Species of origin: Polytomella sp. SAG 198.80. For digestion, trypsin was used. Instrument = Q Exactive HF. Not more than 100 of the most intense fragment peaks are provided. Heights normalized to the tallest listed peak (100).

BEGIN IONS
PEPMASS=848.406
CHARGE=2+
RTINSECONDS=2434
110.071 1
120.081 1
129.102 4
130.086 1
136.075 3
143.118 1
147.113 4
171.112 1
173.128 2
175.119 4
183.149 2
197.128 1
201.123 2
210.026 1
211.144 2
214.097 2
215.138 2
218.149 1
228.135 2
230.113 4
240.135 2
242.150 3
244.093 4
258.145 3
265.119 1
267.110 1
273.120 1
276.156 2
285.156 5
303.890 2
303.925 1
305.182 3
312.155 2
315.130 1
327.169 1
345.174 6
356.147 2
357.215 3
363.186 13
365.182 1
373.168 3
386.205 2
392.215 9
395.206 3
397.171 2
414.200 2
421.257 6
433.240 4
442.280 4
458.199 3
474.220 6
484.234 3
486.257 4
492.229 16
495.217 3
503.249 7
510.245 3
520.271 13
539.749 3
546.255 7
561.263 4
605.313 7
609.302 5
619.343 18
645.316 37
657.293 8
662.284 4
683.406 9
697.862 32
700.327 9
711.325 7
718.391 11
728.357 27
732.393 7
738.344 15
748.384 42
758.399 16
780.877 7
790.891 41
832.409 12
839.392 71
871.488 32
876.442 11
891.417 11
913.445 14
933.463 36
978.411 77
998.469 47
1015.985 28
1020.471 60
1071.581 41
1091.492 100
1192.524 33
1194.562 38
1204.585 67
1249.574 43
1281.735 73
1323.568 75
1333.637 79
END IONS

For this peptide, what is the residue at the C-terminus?
Lysine (K)

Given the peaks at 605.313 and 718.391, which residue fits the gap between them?
The distance between the peaks is 113.078, which fits the residue mass of leucine or isoleucine (L/I), 113.084.

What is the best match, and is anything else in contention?
DADREIYDLIESEK
How sure: 99%

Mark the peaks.
- 129.10: y1-H2O
- 130.09: y1-NH3
- 136.08: immonium Y
- 147.11: y1
- 258.15: y2-H2O
- 276.16: y2
- 345.17: y3-H2O
- 363.19: y3
- 458.20: b4
- 474.22: y4-H2O
- 492.23: y4
- 546.26: b9++
- 605.31: y5
- 697.86: y11++
- 700.33: b6
- 718.39: y6
- 790.89: y13++
- 839.39: parent-H2O++
- 978.41: b8
- 1091.49: b9
- 1204.59: b10
- 1333.64: b11
Probable co-eluting peptide: AVNEPISIILPDGTQK/2 at m/z 847.97, with b2 171.11, b3 285.16, b4 414.20, y4 433.24, y6 645.32, y7 758.40, y8 871.49, y12 1281.74